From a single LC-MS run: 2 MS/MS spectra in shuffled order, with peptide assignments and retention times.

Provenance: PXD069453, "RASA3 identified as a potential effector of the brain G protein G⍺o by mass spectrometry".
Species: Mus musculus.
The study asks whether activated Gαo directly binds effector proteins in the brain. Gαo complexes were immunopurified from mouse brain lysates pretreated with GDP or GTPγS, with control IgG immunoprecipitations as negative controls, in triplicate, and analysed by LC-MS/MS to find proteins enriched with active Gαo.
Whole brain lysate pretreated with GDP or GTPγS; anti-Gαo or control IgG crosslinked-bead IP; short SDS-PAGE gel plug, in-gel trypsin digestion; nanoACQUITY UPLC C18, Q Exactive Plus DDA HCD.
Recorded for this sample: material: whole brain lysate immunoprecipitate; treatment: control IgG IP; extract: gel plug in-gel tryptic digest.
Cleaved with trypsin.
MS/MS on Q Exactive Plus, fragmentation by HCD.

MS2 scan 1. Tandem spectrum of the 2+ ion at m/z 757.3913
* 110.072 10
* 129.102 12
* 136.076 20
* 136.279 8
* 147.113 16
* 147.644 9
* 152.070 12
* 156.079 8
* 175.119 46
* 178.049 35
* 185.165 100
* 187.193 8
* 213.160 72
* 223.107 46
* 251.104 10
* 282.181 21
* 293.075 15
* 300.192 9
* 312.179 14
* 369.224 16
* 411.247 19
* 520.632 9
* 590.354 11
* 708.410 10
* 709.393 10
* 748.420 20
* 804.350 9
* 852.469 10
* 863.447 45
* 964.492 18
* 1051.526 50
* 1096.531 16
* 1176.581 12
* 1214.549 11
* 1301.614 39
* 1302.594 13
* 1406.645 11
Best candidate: LVSYSTN[Deamidated]GTTSALAK, 99%
Peak labels: y1-H2O+ = 129.10; imm. Y = 136.08; y1+ = 147.11; a2+ = 185.17; b2+ = 213.16; internal-SY-CO = 223.11; internal-SY = 251.10; b3-H2O+ = 282.18; b3+ = 300.19; y6+ = 590.35; y8+ = 748.42; y9+ = 863.45; y10+ = 964.49; y11+ = 1051.53; y13+ = 1301.61
Eluted at 71.0 min

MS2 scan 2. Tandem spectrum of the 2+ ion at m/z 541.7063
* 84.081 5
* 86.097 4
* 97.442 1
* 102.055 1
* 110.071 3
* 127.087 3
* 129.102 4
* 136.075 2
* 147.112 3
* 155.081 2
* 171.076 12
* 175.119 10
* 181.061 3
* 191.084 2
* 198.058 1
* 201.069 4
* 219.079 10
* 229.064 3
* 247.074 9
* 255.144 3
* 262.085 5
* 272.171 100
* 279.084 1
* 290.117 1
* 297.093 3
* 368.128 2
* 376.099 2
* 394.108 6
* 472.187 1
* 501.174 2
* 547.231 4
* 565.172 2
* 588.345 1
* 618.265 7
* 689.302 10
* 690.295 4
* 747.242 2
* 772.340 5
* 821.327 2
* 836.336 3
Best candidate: N[Deamidated]MM[Oxidation]AAC[Carbamidomethyl]DPR, 98%
Peak labels: y1+ = 175.12; a2+ = 219.08; b2-H2O+ = 229.06; b2+ = 247.07; y2-NH3+ = 255.14; y2+ = 272.17; internal-MM[Oxidation] = 279.08; internal-M[Oxidation]AA = 290.12; b3-H2O+ = 376.10; b3+ = 394.11; b5-CH4SO+ = 472.19; y4+ = 547.23; y5+ = 618.27; y6+ = 689.30; b7-CH4SO+ = 747.24; y7-CH4SO+ = 772.34; y7+ = 836.34
Eluted at 38.2 min